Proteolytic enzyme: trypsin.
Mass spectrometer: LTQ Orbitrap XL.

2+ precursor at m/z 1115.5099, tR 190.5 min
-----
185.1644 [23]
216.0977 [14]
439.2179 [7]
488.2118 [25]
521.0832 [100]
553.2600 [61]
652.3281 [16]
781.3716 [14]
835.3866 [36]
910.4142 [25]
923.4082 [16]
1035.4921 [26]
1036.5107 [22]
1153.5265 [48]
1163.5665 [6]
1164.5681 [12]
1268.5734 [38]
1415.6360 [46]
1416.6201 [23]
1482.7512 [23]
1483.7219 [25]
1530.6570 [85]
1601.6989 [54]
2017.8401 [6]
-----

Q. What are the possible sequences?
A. VIDGPFADFN[Deamidated]GSVEEVNYEK (secure, 99%)

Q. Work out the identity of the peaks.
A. 185.16 is a2, 439.22 is y3, 553.26 is y4, 652.33 is y5, 781.37 is y6, 910.41 is y7, 923.41 is y16++, 1153.53 is y10, 1268.57 is y11, 1415.64 is y12, 1530.66 is y13, 1601.70 is y14, 2017.84 is y18

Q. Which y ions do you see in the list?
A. y3, y4, y5, y6, y7, y10, y11, y12, y13, y14, y16 and y18.

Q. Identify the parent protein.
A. Transcription termination/antitermination protein NusG (nusG, Q88QP6), residues 132 to 151.